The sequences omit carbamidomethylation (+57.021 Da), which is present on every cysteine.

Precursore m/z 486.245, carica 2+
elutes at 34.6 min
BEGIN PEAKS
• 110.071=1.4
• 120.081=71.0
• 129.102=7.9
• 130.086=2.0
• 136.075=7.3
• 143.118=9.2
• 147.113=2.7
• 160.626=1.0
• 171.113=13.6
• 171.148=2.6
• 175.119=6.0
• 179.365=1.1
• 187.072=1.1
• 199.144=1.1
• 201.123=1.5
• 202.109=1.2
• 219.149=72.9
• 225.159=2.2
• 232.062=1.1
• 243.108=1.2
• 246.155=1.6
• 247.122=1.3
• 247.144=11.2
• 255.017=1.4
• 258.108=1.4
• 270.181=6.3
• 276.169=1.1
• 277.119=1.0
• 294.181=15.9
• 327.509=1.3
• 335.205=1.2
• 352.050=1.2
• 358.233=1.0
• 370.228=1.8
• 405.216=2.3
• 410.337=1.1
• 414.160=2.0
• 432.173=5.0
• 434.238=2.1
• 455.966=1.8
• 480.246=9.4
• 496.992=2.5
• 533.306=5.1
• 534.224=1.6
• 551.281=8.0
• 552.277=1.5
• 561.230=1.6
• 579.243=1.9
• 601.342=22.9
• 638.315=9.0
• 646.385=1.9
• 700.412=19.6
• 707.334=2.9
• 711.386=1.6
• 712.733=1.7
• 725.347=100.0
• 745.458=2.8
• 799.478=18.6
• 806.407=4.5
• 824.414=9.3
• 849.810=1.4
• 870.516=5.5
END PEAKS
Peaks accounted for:
- y7, 725.347
- a2, 219.149
- imm F, 120.081
- y2, 294.181
- b2, 247.144
- y4, 480.246
- y8, 824.414
- y6, 638.315
- y5, 551.281
- y1-H2O, 129.102
- y8-H2O, 806.407
- y7-H2O, 707.334
- y1, 147.113
- y3-H2O, 405.216
- y1-NH3, 130.086
- AGE internal, 258.108
- y2-H2O, 276.169
- GE internal, 187.072
- EF internal, 277.119
Best match: FVSSAGEFK
Confidence: very high, 99%
Chemical formula: C45H66N10O14 | Share of listed intensity explained: 66% | Source protein: Sperm microtubule inner protein 8 (SPMIP8, Q6URK8) | Location: 138-146 | Protein's organism: Homo sapiens | Observed mass: 970.475 Da | Residues whose order the peaks leave open: G6-E7

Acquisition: This sample is of Homo sapiens origin. Frag. method: HCD.